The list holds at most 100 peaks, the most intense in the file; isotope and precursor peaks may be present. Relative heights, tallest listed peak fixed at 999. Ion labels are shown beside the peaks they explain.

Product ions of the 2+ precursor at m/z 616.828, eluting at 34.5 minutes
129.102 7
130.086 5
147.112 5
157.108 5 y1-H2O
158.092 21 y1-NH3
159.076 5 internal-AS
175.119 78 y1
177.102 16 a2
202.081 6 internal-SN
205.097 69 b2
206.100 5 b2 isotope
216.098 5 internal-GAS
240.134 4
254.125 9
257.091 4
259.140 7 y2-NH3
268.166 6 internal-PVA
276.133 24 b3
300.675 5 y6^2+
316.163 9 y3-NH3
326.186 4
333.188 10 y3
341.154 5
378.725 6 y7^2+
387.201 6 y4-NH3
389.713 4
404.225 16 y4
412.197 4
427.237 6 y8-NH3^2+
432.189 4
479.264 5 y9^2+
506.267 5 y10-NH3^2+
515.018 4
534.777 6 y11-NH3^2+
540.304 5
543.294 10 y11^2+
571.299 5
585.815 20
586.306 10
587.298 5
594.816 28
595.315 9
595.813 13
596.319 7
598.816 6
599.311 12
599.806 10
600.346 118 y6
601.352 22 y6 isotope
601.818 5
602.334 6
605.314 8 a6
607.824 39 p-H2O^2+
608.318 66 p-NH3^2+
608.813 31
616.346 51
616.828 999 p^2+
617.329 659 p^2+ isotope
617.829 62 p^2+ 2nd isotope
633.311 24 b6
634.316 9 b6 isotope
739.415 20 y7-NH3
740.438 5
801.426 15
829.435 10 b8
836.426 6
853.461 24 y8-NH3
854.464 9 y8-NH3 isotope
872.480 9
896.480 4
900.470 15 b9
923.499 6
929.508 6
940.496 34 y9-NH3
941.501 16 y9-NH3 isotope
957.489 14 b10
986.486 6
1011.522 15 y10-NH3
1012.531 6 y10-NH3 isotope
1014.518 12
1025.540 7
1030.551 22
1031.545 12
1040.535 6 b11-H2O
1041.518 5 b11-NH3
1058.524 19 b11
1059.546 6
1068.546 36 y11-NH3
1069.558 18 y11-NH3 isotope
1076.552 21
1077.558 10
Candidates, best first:
- FGASNRPVAGTR, very high
Calculated mass: 1231.6422 Da; Matched intensity: 86%; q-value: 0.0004; From protein: Deoxygenase (Rmet_3627, Q1LH77); Position in protein: 256-267; Organism: Cupriavidus metallidurans; Order not fixed by the main ion series: S4-N5, P7-V8

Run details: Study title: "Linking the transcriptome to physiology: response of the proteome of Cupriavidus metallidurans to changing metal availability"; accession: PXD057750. The biological material was derived from Cupriavidus metallidurans CH34. Experimental condition: medium: Tris-buffered mineral salt medium with sodium gluconate. Enzyme used for proteolysis: trypsin. Fragmentation by HCD; spectra measured on Orbitrap Exploris 480.